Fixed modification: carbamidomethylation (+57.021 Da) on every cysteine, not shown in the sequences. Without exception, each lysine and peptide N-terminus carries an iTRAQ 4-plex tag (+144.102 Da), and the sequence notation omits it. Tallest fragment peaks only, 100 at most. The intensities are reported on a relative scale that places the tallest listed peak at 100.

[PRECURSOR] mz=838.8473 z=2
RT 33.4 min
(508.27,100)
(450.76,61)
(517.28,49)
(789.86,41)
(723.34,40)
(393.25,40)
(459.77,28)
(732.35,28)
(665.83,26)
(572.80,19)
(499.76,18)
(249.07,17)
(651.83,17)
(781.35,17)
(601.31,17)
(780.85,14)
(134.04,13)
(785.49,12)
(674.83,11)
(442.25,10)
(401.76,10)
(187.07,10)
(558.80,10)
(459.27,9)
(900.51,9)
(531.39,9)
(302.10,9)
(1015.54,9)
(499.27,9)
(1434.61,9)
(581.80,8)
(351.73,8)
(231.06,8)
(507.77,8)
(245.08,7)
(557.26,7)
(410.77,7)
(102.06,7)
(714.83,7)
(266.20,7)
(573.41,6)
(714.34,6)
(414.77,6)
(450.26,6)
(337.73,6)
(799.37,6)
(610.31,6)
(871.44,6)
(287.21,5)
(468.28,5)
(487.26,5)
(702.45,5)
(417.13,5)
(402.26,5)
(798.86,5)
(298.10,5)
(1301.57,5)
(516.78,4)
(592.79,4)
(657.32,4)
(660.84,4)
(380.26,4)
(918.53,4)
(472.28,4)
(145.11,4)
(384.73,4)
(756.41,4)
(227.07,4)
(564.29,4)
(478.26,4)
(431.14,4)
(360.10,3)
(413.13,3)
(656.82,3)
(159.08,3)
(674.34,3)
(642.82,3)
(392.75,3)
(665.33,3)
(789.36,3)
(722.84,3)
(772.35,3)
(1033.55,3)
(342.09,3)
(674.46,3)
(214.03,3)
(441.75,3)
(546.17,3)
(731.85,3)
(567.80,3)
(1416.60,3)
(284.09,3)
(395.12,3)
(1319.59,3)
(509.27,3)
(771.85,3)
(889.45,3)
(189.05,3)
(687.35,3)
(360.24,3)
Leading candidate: KRET[Phospho]DDEGEDD (98%)
Share of listed intensity explained: 46% | Bond coverage: 5 of 10 | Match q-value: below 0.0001 | Species: Mus musculus | Order not fixed by the main ion series: K1-R2, T4-D6, E7-E9
Annotated peaks:
134.04  y1
249.07  y2
573.41  b2
702.45  b3
557.26  b6++
231.06  y2-H2O
360.10  y3-H2O
417.13  y4-H2O
546.17  y5-H2O
785.49  b4-H3PO4
900.51  b5-H3PO4
450.76  b5-H3PO4++
1015.54  b6-H3PO4
508.27  b6-H3PO4++
572.80  b7-H3PO4++
601.31  b8-H3PO4++
665.83  b9-H3PO4++
723.34  b10-H3PO4++
674.46  a3
789.86  parent-H3PO4++
159.08  int. EG-CO
187.07  int. EG
227.07  int. DE-H2O
245.08  int. DE
284.09  int. DEG-H2O
302.10  int. DEG
431.14  int. DEGE
102.06  E immonium
145.11  tag ion

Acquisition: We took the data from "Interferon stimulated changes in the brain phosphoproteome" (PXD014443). Organism(s): Mus musculus. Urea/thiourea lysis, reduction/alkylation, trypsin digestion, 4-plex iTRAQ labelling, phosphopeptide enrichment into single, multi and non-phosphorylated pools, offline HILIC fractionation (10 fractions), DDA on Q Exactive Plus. Experimental condition: material: primary astrocytes; extract: singly phosphorylated peptides; fraction: 2. Protease used: trypsin.